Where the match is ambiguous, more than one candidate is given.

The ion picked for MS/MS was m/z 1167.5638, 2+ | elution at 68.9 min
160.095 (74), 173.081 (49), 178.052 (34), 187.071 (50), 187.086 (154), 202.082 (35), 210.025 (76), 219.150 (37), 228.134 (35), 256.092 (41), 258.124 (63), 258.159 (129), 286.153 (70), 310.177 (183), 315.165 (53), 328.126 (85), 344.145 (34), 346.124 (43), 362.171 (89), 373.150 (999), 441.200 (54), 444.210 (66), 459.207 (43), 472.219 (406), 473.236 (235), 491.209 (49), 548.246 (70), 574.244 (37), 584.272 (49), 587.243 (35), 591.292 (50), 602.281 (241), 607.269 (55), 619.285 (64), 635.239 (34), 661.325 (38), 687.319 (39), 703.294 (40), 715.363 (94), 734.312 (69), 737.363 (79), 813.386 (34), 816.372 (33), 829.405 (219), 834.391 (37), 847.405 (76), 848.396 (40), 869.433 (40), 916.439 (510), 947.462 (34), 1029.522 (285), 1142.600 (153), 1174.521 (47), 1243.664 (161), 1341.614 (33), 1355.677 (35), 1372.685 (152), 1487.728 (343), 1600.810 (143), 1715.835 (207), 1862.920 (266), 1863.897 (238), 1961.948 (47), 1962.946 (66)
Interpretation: DAWVFDIDETLLSNIEYYK
ID confidence: 99%
Modifications: none; Formula: C109H156N22O35; Theoretical neutral mass: 2333.1103 Da; Bonds covered: 16 of 18; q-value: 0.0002; Residues whose order the peaks leave open: D1-A2, Y18-K19
Peak assignments:
b2: 187.071
int SN: 202.082
int NI: 228.134
int AW: 258.124
int WV-CO: 258.159
int WV: 286.153
y2: 310.177
int LSN: 315.165
int DID: 344.145
int DET: 346.124
int VFD: 362.171
b3: 373.150
int SNIE: 444.210
int IDET: 459.207
b4: 472.219
y3: 473.236
int FDID: 491.209
int WVFD: 548.246
y4-H2O: 584.272
a5: 591.292
y4: 602.281
b5: 619.285
y5: 715.363
b6: 734.312
y6: 829.405
b7: 847.405
y7: 916.439
y8: 1029.522
y9: 1142.600
y10: 1243.664
y11-NH3: 1355.677
y11: 1372.685
y12: 1487.728
y13: 1600.810
y14: 1715.835
y15: 1862.920
y16: 1961.948
y16 iso1: 1962.946

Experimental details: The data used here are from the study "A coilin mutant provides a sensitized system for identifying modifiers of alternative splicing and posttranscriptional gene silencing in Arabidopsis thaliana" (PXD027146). The biological source of the sample is Arabidopsis thaliana. The sample: strain: Col-0; material: seedlings; time: 2 weeks old. Proteins were digested with trypsin. These are HCD spectra acquired on Q Exactive.